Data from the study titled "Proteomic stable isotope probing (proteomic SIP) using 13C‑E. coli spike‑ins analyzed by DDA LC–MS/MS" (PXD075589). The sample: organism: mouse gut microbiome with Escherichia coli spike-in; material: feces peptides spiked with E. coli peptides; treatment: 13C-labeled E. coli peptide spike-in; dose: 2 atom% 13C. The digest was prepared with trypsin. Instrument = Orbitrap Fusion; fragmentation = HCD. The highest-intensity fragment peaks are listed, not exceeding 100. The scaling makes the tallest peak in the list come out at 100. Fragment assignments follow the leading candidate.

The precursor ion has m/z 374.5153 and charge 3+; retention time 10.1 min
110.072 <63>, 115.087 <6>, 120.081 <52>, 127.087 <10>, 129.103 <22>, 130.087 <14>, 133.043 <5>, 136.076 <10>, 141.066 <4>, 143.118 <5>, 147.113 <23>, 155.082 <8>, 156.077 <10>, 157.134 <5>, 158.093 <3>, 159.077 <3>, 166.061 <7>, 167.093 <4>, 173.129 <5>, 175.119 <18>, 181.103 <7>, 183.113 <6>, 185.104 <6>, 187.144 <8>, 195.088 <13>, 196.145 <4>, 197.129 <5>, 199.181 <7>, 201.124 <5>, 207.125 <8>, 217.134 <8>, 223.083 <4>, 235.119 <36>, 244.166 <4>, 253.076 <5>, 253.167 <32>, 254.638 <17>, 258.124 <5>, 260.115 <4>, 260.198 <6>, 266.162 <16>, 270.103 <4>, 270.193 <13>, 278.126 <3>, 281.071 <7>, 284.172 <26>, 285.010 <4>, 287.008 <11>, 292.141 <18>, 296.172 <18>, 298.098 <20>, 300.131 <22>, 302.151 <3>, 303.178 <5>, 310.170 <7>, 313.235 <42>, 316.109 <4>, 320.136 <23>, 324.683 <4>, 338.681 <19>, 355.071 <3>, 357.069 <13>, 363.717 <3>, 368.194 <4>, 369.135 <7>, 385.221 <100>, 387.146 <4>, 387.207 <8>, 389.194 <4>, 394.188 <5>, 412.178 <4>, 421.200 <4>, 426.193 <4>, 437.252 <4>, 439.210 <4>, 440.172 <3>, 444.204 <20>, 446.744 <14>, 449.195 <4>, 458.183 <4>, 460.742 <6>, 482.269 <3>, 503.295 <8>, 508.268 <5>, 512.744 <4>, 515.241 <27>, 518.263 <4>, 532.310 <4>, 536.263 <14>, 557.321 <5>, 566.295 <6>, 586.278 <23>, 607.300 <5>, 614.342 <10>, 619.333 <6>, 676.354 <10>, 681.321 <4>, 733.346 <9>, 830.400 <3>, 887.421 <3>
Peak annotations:
| m/z | ion |
|---|---|
| 110.072 | Imm-H |
| 120.081 | Imm-F |
| 129.103 | y1-H2O |
| 130.087 | y1-NH3 |
| 133.043 | Imm-C(cam) |
| 147.113 | y1 |
| 207.125 | a2 |
| 235.119 | b2 |
| 258.124 | y4++ |
| 266.162 | y2-H2O |
| 284.172 | y2 |
| 292.141 | b3 |
| 302.151 | int. GPF |
| 369.135 | int. AC(+57.02)H |
| 387.207 | int. PFAA |
| 389.194 | b4 |
| 426.193 | y3-H2O |
| 439.210 | int. HGPF |
| 440.172 | int. AAC(+57.02)H |
| 444.204 | y3 |
| 508.268 | a5 |
| 512.744 | y9++ |
| 515.241 | y4 |
| 536.263 | b5 |
| 586.278 | y5 |
| 607.300 | b6 |
| 733.346 | y6 |
| 830.400 | y7 |
| 887.421 | y8 |
Top candidate: PHGPFAAC(+57.02)HK
Conf.: 0.99
Modifications: carbamidomethylation on C8; Chemical formula: C50H72N16O12S; Calculated mass: 1120.5236 Da; Bonds covered: 9 of 9; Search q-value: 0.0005